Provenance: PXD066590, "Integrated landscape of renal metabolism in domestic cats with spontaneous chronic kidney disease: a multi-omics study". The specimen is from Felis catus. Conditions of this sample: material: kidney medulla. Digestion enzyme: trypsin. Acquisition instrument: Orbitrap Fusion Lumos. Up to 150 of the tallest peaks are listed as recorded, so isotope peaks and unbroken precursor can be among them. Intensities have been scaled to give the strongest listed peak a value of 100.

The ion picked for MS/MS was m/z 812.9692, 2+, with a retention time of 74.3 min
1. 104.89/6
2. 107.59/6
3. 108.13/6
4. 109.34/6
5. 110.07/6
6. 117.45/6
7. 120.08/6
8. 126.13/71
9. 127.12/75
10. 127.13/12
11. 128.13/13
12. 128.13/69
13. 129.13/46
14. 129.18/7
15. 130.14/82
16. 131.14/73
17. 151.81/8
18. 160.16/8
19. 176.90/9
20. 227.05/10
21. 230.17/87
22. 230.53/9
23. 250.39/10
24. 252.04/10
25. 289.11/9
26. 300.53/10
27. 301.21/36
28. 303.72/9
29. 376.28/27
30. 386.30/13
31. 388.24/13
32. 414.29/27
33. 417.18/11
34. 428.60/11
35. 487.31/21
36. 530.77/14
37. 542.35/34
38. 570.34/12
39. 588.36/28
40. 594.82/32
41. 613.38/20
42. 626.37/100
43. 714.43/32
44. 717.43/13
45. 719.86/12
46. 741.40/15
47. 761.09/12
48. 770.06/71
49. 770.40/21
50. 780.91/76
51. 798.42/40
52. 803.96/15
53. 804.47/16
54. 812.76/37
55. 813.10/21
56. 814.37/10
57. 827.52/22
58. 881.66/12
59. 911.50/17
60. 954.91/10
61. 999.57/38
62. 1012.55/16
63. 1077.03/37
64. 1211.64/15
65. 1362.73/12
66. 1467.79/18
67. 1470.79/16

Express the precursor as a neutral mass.
Taking the proton mass 1.00728 off the m/z and then multiplying by 2 gives 1623.924 Da.

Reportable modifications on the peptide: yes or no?
Yes, the peptide is modified: a TMT 6/10/11-plex tag on the N-terminus, deamidation on N8 and a TMT 6/10/11-plex tag on K11.

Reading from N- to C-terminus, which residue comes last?
Lysine (K)

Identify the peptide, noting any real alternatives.
[TMT6plex]-ALQATIGN[Deamidated]SYK[TMT6plex] [firm, 99%]

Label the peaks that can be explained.
376.28 -> y1; 626.37 -> y3; 741.40 -> y4; 798.42 -> y5; 911.50 -> y6; 1012.55 -> y7; 1211.64 -> y9; 301.21 -> b1; 414.29 -> b2; 542.35 -> b3; 613.38 -> b4; 714.43 -> b5; 827.52 -> b6; 999.57 -> b8; 386.30 -> a2; 803.96 -> p-H2O²⁺; 230.17 -> intact tag; 126.13 -> tag reporter; 127.12 -> tag reporter; 127.13 -> tag reporter; 128.13 -> tag reporter; 128.13 -> tag reporter; 129.13 -> tag reporter; 130.14 -> tag reporter; 131.14 -> tag reporter; 804.47 -> p-H2O²⁺ M+1

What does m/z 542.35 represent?
The peak at m/z 542.35 is assigned to b3, which represents the first 3 residues (ALQ), charge 1+.

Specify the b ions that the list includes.
b1, b2, b3, b4, b5, b6 and b8.